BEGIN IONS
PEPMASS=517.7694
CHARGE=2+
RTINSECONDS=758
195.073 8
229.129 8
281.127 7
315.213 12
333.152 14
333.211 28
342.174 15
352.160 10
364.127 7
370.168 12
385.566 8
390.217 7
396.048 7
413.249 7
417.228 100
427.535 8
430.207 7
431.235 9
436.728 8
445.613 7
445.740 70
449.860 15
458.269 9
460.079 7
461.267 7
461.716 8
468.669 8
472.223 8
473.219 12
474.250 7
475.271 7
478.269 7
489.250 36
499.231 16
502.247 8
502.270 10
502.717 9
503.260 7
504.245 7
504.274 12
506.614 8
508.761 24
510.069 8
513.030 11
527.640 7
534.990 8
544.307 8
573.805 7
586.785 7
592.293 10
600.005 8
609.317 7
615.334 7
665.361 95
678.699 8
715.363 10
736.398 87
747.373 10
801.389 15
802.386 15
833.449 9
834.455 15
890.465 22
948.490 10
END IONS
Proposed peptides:
1. SGGPAFGQVKS, secure
Calculated monoisotopic mass: 1033.5193 Da
Error: +4.8 ppm
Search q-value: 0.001
Precursor neutral mass: 1033.524 Da
Identified fragments:
281.13 → b4-H2O
333.15 → internal FGQ
333.21 → y3
342.17 → a5
352.16 → b5-H2O
370.17 → b5
413.25 → internal GQVK
417.23 → y8^2+
436.73 → y9-H2O^2+
445.74 → y9^2+
461.27 → y4
474.25 → y10^2+
499.23 → b6-H2O
508.76 → precursor-H2O^2+
665.36 → y6
736.40 → y7
801.39 → b9
802.39 → b9 isotope
833.45 → y8
890.47 → y9

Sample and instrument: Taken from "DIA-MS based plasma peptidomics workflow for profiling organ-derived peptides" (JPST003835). organism=Mus musculus. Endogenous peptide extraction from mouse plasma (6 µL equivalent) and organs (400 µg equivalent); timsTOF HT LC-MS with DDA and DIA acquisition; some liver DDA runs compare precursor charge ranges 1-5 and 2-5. Experimental condition: material: muscle; extract: endogenous peptide extract. These peptides were analyzed without prior protease digestion. Measurements were performed with timsTOF HT as the instrument.